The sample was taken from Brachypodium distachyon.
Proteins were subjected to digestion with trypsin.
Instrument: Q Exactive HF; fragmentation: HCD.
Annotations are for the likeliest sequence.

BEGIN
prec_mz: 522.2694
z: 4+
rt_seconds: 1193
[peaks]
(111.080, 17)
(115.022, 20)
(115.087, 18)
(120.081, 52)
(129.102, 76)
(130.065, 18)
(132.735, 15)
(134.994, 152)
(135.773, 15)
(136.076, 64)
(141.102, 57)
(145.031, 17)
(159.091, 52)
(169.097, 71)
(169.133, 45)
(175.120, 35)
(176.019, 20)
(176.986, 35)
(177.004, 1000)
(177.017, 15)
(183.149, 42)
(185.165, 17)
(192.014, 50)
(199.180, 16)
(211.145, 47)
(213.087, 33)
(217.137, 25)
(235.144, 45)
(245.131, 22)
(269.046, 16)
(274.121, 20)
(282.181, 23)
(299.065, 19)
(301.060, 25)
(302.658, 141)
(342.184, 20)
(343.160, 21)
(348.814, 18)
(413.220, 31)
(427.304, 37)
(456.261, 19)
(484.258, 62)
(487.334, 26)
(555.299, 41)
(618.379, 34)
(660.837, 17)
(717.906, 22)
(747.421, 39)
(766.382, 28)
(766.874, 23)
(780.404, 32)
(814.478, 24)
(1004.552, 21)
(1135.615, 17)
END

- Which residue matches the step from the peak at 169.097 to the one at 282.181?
  Subtraction gives 113.084, which matches the residue mass of leucine or isoleucine (L/I) (113.084).

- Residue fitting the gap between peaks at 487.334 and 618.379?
  gap=131.045; residue=methionine (M); residue mass=131.040

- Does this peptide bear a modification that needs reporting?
  Negative.

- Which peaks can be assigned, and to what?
  - y(4), 487.334
- y(5), 618.379
- y(6), 747.421
- y(8), 1004.552
- y(12)^2, 766.382
- b(2), 169.097
- b(3), 282.181
- b(4), 413.220
- b(5), 484.258
- b(6), 555.299
- y(1)-H2O, 129.102
- a(2), 141.102
- a(5), 456.261
- W immonium, 159.091

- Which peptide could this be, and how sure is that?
  APLMAAPDWEEKEMALRK
Certainty: very high